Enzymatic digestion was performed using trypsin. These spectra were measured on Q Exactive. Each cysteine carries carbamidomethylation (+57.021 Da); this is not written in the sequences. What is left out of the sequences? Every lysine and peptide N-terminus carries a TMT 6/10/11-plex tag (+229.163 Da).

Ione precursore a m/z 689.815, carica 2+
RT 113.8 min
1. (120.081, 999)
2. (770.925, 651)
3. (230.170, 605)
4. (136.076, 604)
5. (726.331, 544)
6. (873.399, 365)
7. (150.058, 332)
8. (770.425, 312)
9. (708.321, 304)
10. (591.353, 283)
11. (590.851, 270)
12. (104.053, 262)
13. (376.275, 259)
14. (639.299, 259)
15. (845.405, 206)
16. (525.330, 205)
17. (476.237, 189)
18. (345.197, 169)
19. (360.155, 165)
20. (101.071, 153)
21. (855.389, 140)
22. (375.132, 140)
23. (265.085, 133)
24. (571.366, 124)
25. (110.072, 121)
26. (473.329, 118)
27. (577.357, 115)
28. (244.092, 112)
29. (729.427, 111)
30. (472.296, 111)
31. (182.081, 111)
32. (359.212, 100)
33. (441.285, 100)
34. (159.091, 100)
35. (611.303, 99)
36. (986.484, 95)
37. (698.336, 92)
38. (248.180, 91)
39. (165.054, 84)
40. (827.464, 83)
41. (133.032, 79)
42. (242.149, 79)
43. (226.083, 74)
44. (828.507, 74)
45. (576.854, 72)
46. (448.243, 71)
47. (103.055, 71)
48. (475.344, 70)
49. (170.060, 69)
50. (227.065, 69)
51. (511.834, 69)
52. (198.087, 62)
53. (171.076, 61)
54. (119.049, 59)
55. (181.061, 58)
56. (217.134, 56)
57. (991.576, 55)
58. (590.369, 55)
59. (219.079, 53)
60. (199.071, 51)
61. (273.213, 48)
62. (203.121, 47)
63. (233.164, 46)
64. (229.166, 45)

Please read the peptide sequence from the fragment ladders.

Precursor m/z 689.815 at 2+ works out to 1377.615 Da neutral mass.

b ladder as read from the N-terminus, with a proton (1.007) as the base:
b1 345.197: +344.190 = D with the terminal +229.16
b2 476.237: +131.040 = M
b3 639.299: +163.062 = Y
b4 726.331: +87.032 = S
b5 873.399: +147.068 = F
b6 986.484: +113.085 = L/I
From the last b ion to the whole peptide (MH+, less water): 374.13 = an unresolved gap

Reading, N- to C-terminus: DMYSFL[374.13] (unresolved stretches are given as masses). Leu and Ile weigh the same, so both are written L.

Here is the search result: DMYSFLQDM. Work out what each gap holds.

- QDM: calculated 374.126, observed 374.13
The peptide's calculated mass is 1377.615 Da.

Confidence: 99%
What each peak is:
m/z 120.081: F immonium
m/z 230.170: intact tag
m/z 136.076: Y immonium
m/z 726.331: b4
m/z 873.399: b5
m/z 150.058: y1
m/z 708.321: b4-H2O
m/z 104.053: M immonium
m/z 639.299: b3
m/z 845.405: a5
m/z 476.237: b2
m/z 345.197: b1
m/z 101.071: Q immonium
m/z 855.389: b5-H2O
m/z 375.132: y3-H2O
m/z 265.085: y2
m/z 244.092: QD internal
m/z 611.303: a3
m/z 986.484: b6
m/z 698.336: a4
m/z 242.149: LQ internal
m/z 448.243: a2